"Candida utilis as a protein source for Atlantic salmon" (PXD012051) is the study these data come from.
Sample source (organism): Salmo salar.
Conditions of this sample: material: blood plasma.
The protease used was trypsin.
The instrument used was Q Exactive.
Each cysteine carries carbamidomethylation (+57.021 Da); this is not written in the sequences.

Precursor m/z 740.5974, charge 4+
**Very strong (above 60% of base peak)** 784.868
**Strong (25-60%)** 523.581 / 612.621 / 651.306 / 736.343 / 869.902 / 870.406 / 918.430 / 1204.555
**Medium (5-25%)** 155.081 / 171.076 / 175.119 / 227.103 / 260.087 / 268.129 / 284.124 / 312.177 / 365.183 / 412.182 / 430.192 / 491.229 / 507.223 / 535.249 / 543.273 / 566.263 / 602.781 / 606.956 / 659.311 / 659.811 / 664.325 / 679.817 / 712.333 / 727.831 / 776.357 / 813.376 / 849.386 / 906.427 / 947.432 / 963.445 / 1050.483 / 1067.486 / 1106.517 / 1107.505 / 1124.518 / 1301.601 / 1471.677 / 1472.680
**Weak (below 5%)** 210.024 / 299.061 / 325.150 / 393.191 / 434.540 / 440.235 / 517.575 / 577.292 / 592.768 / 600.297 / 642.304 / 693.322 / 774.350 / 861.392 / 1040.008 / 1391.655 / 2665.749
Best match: GLSGDLGPEGPSGPP(ox)GPP(ox)GPPGSGGGQSHQHR
Probability: 90%
Next best: none found
Calculated monoisotopic mass: 2958.3605 Da
Intensity explained: 85%
Bond coverage: 20 of 31
Taxon: Salmo salar
Measured neutral mass: 2958.360 Da
Interpreted peaks:
* 155.081 = internal GP
* 171.076 = internal P(ox)G
* 175.119 = y1+
* 227.103 = internal PE
* 260.087 = internal SGD
* 268.129 = internal GPP(ox)
* 284.124 = internal GPE
* 312.177 = y2+
* 325.150 = internal GPP(ox)G
* 365.183 = internal PP(ox)GP
* 412.182 = b5-H2O+
* 430.192 = b5+
* 434.540 = y13+++
* 440.235 = y3+
* 491.229 = y15+++
* 523.581 = y16+++
* 535.249 = internal PP(ox)GPP(ox)G
* 543.273 = b6+
* 577.292 = y4+
* 600.297 = b7+
* 602.781 = y12++
* 612.621 = y19+++
* 642.304 = y13-H2O++
* 651.306 = y13++
* 664.325 = y5+
* 679.817 = y14++
* 727.831 = y15-NH3++
* 736.343 = y15++
* 776.357 = y16-NH3++
* 784.868 = y16++
* 813.376 = y17++
* 861.392 = y18-NH3++
* 869.902 = y18++
* 870.406 = y18++ isotope
* 906.427 = y8+
* 918.430 = y19++
* 963.445 = y9+
* 1050.483 = y10+
* 1106.517 = b13-H2O+
* 1107.505 = y11+
* 1124.518 = b13+
* 1204.555 = y12+
* 1301.601 = y13+
* 1471.677 = y15+
* 1472.680 = y15+ isotope